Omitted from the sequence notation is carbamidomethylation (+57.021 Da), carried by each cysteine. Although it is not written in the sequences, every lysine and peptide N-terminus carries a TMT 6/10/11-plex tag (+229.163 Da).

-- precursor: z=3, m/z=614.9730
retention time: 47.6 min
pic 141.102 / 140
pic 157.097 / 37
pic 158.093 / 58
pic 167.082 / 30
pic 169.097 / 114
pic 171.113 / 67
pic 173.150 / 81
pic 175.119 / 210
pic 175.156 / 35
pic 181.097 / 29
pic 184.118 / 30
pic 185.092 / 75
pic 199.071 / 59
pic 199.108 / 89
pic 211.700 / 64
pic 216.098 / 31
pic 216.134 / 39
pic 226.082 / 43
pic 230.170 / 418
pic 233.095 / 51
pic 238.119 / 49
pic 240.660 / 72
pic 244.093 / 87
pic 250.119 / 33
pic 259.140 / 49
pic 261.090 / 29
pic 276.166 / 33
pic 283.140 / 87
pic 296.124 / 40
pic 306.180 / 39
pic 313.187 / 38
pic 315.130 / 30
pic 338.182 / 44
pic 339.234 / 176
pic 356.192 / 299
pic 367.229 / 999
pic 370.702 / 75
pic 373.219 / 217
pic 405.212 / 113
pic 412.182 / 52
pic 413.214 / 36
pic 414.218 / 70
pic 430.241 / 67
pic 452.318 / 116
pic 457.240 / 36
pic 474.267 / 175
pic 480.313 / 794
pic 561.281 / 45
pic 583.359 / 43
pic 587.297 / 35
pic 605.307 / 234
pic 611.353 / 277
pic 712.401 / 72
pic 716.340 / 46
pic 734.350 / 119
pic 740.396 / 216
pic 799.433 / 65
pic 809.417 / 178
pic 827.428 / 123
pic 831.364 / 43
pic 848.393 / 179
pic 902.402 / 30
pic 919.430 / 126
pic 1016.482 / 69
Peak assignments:
- y(1), 175.119
- y(2), 276.166
- y(3), 373.219
- y(4), 474.267
- y(5), 605.307
- y(6), 734.350
- y(7), 848.393
- y(8), 919.430
- y(9), 1016.482
- b(1), 367.229
- b(1)^2+, 184.118
- b(2), 480.313
- b(2)^2+, 240.660
- b(3), 611.353
- b(3)^2+, 306.180
- b(4), 740.396
- b(4)^2+, 370.702
- b(5), 827.428
- b(5)^2+, 414.218
- y(1)-NH3, 158.093
- y(2)-NH3, 259.140
- y(3)-NH3, 356.192
- y(4)-NH3, 457.240
- y(5)-H2O, 587.297
- y(6)-H2O, 716.340
- y(7)-NH3, 831.364
- y(8)-NH3, 902.402
- b(5)-H2O, 809.417
- b(5)-H2O^2+, 405.212
- a(1), 339.234
- a(2), 452.318
- a(3), 583.359
- a(4), 712.401
- a(5), 799.433
- int(PA-CO), 141.102
- int(SP-CO), 157.097
- int(SP-H2O), 167.082
- int(PA), 169.097
- int(TP-CO), 171.113
- int(TP-H2O), 181.097
- int(SP), 185.092
- int(TP), 199.108
- int(NE-CO), 216.098
- int(NE-H2O), 226.082
- int(MT), 233.095
- int(NE), 244.093
- int(ME), 261.090
- int(PAN), 283.140
- int(ANE), 315.130
- int(PANE), 412.182
- tag ion, 230.170
Rank 1: HLMESPANEMTPTR, high
Mods: only the fixed ones; Error: +0.3 ppm; Measured neutral mass: 1841.897 Da

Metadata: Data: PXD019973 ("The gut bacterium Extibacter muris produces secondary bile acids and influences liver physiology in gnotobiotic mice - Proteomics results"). The sample under study is from Mus musculus. Experimental condition: material: liver. The protein sample was treated with trypsin for digestion. Acquisition was done on Q Exactive HF.